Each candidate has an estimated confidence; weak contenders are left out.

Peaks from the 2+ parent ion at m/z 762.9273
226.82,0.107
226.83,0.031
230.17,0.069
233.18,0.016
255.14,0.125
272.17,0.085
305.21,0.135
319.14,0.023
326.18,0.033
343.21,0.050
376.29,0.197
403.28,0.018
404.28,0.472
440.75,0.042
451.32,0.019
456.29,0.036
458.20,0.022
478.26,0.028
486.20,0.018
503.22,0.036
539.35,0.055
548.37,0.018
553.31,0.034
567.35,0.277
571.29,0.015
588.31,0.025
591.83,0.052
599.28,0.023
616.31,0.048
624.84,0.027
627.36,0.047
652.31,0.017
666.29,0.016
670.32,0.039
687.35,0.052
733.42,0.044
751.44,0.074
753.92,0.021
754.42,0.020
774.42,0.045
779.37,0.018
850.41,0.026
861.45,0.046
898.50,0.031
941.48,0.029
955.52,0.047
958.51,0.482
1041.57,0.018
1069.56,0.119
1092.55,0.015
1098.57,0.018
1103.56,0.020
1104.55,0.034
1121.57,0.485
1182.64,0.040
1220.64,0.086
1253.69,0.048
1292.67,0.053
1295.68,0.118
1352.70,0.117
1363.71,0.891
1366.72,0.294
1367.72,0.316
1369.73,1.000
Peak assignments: 272.17 y2; 343.21 y3; 456.29 y4; 627.36 y6; 774.42 y7; 861.45 y8; 958.51 y9; 1121.57 y10; 404.28 b1; 567.35 b2; 751.44 b4; 898.50 b5; 955.52 b6; 1069.56 b7; 1182.64 b8; 1253.69 b9; 255.14 y2-NH3; 326.18 y3-NH3; 553.31 y5-NH3; 941.48 y9-NH3; 1103.56 y10-H2O; 1104.55 y10-NH3; 733.42 b4-H2O; 376.29 a1; 539.35 a2; 1041.57 a7; 753.92 p-H2O^2+; 754.42 p-NH3^2+; 319.14 int. FGN; 503.22 int. PSFGN; 616.31 int. PSFGNL; 305.21 cleaved tag
Putative peptide: [+304.2071]-VYPSFGNLAPR
Match confidence: 99%
Lower-ranked matches: n/a
Modified residues: a TMTpro tag on the N-terminus; Chemical formula: C65[13C]7H110N16[15N]2O18; Error: -1.3 ppm; Bond coverage: 9 of 10; Neutral mass: 1523.840 Da; Stretches of unproven order: P10-R11

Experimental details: Organism of origin: Bdellovibrio bacteriovorus HD100. Sample details: strain: HD100 and K-12 MG1655; material: cell pellet; genotype: wild type; medium: Ca/HEPES buffer. The sample was digested using trypsin. Measurements were performed with Orbitrap Fusion Lumos as the instrument.